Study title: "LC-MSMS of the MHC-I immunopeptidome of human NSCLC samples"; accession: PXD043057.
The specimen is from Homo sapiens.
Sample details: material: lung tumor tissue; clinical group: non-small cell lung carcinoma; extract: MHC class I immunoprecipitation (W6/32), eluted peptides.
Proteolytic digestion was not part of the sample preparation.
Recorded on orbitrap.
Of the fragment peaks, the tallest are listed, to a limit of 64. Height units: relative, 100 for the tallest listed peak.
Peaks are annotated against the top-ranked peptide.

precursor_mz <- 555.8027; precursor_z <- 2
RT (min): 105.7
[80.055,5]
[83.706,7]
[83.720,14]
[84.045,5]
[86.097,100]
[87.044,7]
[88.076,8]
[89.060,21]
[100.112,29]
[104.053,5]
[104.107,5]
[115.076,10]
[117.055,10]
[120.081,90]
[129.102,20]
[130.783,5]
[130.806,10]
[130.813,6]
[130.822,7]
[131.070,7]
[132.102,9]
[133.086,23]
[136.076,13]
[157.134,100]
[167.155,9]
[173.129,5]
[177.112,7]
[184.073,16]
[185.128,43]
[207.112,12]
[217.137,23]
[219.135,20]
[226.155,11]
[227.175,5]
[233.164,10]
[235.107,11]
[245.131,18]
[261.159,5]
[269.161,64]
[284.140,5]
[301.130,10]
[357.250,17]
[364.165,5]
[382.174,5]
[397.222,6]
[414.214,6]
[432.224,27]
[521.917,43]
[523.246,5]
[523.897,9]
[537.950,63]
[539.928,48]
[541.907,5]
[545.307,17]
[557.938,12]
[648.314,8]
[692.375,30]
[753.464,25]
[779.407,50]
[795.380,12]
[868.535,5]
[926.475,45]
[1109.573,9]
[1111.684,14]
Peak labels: 132.102 y1 +L; 269.161 y2 +H; 432.224 y3 +Y; 545.307 y4 +L; 692.375 y5 +F; 779.407 y6 +S; 926.475 y7 +F; 185.128 b2 +AL; 414.214 y3-H2O; 157.134 a2; 207.112 int FS-CO; 233.164 int LF-CO; 235.107 int FS; 261.159 int LF; 301.130 int YH; 364.165 int FSF-H2O; 382.174 int FSF; 86.097 imm(L/I); 120.081 imm(F); 136.076 imm(Y)
Plausible peptides:
1. ALFSFLYHL (confidence 99%)
Modifications: none; Molecular formula: C57H79N11O12; Theoretical neutral mass: 1109.5910 Da; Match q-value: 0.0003; Protein: E3 ubiquitin-protein ligase HUWE1 (HUWE1, Q7Z6Z7); Residues: 385-393; Neutral mass: 1109.591 Da